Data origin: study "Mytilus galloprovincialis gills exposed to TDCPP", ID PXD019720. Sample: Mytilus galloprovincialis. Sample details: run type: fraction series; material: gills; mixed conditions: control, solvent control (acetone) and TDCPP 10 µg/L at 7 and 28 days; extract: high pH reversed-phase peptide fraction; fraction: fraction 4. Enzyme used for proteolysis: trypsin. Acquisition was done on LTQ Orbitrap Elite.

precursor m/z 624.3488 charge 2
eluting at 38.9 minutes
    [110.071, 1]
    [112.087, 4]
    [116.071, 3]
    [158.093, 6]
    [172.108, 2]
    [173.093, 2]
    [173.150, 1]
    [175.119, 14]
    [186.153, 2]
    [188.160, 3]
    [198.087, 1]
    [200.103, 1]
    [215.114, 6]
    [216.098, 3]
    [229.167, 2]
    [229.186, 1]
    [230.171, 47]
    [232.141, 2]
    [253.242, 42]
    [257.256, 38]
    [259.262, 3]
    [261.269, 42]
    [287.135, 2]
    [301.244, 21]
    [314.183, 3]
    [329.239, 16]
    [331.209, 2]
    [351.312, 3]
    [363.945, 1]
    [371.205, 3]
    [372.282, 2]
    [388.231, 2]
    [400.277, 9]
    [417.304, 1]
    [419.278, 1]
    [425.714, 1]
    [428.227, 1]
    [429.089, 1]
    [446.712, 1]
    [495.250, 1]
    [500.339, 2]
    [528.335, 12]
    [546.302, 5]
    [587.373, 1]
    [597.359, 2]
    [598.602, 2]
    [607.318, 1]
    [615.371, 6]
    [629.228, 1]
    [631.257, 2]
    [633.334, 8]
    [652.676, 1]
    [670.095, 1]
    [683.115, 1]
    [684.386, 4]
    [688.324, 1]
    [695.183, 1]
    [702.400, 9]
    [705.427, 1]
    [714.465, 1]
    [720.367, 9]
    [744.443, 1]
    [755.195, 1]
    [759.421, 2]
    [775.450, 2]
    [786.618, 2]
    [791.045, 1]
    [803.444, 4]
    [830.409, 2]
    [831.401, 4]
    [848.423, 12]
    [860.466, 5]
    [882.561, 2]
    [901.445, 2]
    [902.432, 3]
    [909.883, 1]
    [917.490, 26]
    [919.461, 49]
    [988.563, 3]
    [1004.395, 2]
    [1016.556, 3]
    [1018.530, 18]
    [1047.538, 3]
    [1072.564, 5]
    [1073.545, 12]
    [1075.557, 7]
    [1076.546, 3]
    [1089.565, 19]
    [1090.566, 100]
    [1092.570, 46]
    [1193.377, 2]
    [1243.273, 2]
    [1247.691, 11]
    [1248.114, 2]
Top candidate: [+229.1629]-VAQSSTGGVGR (0.99)
Elemental formula: C48[13C]4H91N16[15N]O18 | Intensity explained: 45% | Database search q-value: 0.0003 | Protein: Tubulin polymerization-promoting protein family member 3 (MGAL_10B070910, A0A8B6EIH5) | Location: 120-130
Ions assigned:
Imm-R-NH3: 112.087
y1-NH3: 158.093
y1: 175.119
internal TGG-H2O: 198.087
y2-NH3: 215.114
internal TGG: 216.098
intact tag: 230.171
y2: 232.141
internal AQS: 287.135
a1: 301.244
y3-NH3: 314.183
b1: 329.239
y3: 331.209
y4-NH3: 371.205
a2: 372.282
y4: 388.231
b2: 400.277
y5-NH3: 428.227
a3: 500.339
b3: 528.335
y6: 546.302
a4: 587.373
b4-H2O: 597.359
b4: 615.371
y7: 633.334
b5-H2O: 684.386
b5: 702.400
y8: 720.367
a6: 775.450
b6: 803.444
y9-H2O: 830.409
y9-NH3: 831.401
y9: 848.423
b7: 860.466
y10-H2O: 901.445
y10-NH3: 902.432
b8: 917.490
y10: 919.461
a9: 988.563
b9: 1016.556
p: 1247.691